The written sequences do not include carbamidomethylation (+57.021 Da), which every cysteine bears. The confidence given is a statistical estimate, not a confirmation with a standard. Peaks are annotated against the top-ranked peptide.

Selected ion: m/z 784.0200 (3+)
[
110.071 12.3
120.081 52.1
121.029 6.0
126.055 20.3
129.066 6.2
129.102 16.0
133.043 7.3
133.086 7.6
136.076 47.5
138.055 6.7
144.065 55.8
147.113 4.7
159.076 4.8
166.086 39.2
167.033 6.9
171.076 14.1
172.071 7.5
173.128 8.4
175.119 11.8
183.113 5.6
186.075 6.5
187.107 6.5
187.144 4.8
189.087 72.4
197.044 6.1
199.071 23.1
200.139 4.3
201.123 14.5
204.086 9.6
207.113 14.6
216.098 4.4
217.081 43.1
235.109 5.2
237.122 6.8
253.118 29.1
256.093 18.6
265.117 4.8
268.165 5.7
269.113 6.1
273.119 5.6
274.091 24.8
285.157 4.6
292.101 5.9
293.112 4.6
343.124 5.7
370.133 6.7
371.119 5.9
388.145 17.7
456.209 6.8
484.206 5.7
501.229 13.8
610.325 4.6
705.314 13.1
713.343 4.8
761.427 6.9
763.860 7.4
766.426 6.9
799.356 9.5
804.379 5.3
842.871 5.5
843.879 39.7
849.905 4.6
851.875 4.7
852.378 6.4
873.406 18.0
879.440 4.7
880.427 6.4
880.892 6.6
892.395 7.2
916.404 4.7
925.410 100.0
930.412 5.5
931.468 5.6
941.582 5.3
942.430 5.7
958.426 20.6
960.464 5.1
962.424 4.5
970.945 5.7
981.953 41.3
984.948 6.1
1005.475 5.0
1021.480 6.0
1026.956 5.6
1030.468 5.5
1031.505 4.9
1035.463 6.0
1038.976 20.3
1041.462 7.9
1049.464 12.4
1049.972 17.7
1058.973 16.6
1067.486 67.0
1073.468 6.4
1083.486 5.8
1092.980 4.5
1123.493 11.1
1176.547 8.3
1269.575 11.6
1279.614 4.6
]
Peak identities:
mz,ion
166.09,y1 +F
253.12,y2 +S
958.43,y7
1269.58,y10 +PVD
713.34,y11++ +R
763.86,y12++ +T
843.88,y13++ +C
925.41,y14++ +Y
981.95,y15++ +L
1038.98,y16++ +N
1067.49,y17++ +G
217.08,b2 +DT
388.15,b4 +GN
501.23,b5 +L
984.95,b16++
1049.46,b17++ +E
1092.98,b18++ +S
235.11,y2-H2O
916.40,y14-H2O++
1030.47,y16-NH3++
1058.97,y17-NH3++
199.07,b2-H2O
256.09,b3-H2O
370.13,b4-H2O
371.12,b4-NH3
484.21,b5-NH3
189.09,a2
159.08,internal TG
172.07,internal GN
265.12,internal YE-CO
273.12,internal TGN
285.16,internal GNL
293.11,internal YE
120.08,imm(F)
133.04,imm(C(cam))
136.08,imm(Y)
1049.97,b17++ isotope
Plausible peptides:
1. DTGNLYCTRPVDREQYESF, probability 99%
Modifications: only the fixed ones | Calculated mass: 2349.0332 Da | Error: +2.1 ppm | Source protein: Desmocollin-2 (DSC2, Q02487) | Protein positions: 191-209 | Neutral mass: 2349.038 Da

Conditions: The sample under study is from Homo sapiens. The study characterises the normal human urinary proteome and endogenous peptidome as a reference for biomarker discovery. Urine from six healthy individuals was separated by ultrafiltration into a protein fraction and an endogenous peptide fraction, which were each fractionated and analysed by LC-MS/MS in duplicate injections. The experiment used HCD for fragmentation.